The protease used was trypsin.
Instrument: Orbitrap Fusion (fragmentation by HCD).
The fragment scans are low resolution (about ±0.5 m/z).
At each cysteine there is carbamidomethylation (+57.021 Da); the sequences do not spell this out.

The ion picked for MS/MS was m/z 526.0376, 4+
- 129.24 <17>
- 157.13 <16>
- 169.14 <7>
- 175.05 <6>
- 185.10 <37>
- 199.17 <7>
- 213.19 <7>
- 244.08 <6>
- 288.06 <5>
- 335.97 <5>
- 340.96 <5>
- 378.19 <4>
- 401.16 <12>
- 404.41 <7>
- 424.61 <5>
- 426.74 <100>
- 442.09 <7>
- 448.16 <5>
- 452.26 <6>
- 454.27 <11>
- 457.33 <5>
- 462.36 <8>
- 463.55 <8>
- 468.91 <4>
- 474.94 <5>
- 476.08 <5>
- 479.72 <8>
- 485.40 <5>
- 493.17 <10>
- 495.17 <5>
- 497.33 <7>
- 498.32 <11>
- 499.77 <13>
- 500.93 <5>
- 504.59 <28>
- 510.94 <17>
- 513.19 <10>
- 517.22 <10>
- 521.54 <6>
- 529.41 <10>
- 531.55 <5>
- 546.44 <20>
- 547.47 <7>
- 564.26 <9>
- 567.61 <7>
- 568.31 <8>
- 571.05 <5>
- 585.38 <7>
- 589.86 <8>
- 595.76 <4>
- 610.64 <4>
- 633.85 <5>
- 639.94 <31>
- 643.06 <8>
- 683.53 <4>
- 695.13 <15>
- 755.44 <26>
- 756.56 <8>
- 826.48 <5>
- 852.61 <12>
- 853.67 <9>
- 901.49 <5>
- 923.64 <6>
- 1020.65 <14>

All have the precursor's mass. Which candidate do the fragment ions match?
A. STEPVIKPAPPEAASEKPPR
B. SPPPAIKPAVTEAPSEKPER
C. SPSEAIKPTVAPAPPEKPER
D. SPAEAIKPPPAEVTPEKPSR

C, that is, SPSEAIKPTVAPAPPEKPER. Count the b and y ions that match: 17 for A, 12 for B, 23 for C and 12 for D.

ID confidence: firm, 99%
Peak identities:
a2 or y1-H2O: 157.13
y1: 175.05
b2: 185.10
a3: 244.08
y3 or b4: 401.16
y7++: 426.74
b5-H2O: 454.27
y8++: 462.36
y9++: 510.94
y4: 529.41
y10++: 546.44
b6: 585.38
b12++: 589.86
y18+++: 639.94
y13++: 695.13
y6: 755.44
y6 13C: 756.56
y7: 852.61
y8: 923.64
y9: 1020.65